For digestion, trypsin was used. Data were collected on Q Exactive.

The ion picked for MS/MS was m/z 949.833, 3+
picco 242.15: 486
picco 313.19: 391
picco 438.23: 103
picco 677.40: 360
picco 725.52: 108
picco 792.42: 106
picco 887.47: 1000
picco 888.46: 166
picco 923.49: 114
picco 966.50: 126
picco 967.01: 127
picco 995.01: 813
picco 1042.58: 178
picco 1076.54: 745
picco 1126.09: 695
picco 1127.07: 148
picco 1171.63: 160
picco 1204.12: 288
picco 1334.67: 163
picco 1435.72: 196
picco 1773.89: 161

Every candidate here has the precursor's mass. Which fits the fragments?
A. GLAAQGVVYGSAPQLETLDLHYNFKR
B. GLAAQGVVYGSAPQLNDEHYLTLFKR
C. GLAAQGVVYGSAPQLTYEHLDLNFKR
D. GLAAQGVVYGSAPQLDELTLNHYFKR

C
b and y ions matched: 10 for A, 10 for B, 14 for C and 10 for D.

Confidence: 99%
Interpreted peaks: y5 = 677.40 | y6 = 792.42 | y8 = 1042.58 | y10 = 1334.67 | y11 = 1435.72 | y14 2+ = 887.47 | y16 2+ = 966.50 | y17 2+ = 995.01 | y18 2+ = 1076.54 | y19 2+ = 1126.09 | y21 2+ = 1204.12 | b3 = 242.15 | b4 = 313.19 | b13 = 1171.63